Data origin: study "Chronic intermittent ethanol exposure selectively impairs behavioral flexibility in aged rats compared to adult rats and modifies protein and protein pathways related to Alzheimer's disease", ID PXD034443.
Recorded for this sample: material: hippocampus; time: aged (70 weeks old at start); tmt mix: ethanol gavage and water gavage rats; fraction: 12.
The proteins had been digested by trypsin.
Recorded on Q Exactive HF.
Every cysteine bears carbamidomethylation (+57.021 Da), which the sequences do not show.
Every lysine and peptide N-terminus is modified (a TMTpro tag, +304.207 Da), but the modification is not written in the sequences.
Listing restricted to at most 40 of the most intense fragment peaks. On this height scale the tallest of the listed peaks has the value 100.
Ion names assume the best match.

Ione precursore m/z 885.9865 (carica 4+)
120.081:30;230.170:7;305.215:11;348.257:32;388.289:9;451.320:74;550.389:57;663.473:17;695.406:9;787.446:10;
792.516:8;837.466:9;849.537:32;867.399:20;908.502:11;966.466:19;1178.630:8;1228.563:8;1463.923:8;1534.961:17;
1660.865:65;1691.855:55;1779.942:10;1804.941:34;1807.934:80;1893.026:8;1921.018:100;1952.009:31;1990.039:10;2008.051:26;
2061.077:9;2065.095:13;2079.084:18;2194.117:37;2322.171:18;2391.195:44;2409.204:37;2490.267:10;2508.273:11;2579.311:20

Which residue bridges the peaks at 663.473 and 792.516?
The gap amounts to 129.043; the matching residue is glutamate (E) at residue mass 129.043.

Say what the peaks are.
451.320 -> y_1 +K; 550.389 -> y_2 +V; 663.473 -> y_3 +L; 792.516 -> y_4 +E; 849.537 -> y_5 +G; 867.399 -> b_4; 966.466 -> b_5 +V; 1228.563 -> b_7 +FD; 1660.865 -> b_8 +K; 1807.934 -> b_9 +F; 1921.018 -> b_10 +I; 2008.051 -> b_11 +S; 2079.084 -> b_12 +A; 2194.117 -> b_13 +D; 2322.171 -> b_14 +Q; 2409.204 -> b_15 +S; 2508.273 -> b_16 +V; 2579.311 -> b_17 +A; 1990.039 -> b_11-H2O; 2061.077 -> b_12-H2O; 2391.195 -> b_15-H2O; 2490.267 -> b_16-H2O; 1779.942 -> a_9; 1893.026 -> a_10; 695.406 -> internal FDK; 120.081 -> F immonium; 305.215 -> tag ion

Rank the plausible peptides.
1. WCTDVFDKFISADQSVALGELVK: 0.99

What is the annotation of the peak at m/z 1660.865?
The ion at m/z 1660.865 is b_8, corresponding to the first 8 residues (WCTDVFDK), charge 1+.

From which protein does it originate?
Heat shock 70 kDa protein 12A (Hspa12a, A0A8I6A691), residues 579 to 601.

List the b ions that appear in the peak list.
b4, b5, b7, b8, b9, b10, b11, b12, b13, b14, b15, b16 and b17.

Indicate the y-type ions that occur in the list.
y1, y2, y3, y4 and y5.